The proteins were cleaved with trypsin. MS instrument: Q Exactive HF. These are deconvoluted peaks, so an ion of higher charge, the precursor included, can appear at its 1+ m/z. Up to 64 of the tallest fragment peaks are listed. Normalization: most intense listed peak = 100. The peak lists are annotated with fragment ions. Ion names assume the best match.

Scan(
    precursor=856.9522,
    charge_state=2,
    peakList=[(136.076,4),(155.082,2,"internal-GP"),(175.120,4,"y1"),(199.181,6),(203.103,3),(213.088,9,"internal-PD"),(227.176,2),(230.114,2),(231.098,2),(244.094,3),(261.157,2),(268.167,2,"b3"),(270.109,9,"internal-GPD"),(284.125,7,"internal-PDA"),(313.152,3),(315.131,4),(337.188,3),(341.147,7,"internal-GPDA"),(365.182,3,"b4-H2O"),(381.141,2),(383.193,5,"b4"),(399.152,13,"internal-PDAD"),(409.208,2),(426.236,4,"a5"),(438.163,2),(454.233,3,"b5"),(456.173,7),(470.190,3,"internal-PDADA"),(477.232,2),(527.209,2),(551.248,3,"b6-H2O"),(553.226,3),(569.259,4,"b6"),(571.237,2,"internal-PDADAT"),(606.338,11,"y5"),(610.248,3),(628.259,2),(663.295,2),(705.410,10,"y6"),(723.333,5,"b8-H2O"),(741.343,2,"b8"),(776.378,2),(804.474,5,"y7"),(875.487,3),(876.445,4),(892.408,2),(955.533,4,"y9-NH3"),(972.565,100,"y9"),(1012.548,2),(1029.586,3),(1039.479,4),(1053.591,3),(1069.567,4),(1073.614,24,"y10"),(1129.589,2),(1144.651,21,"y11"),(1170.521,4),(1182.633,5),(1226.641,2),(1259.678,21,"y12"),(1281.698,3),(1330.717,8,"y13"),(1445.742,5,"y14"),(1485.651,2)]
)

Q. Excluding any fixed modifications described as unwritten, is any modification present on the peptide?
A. Negative.

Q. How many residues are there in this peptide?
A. 17 amino acid residues.

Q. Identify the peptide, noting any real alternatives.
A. LGPDADATPAVVGFNLR
Estimated confidence: 99%
Other contenders: none in contention

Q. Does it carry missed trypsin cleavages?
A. Zero missed sites.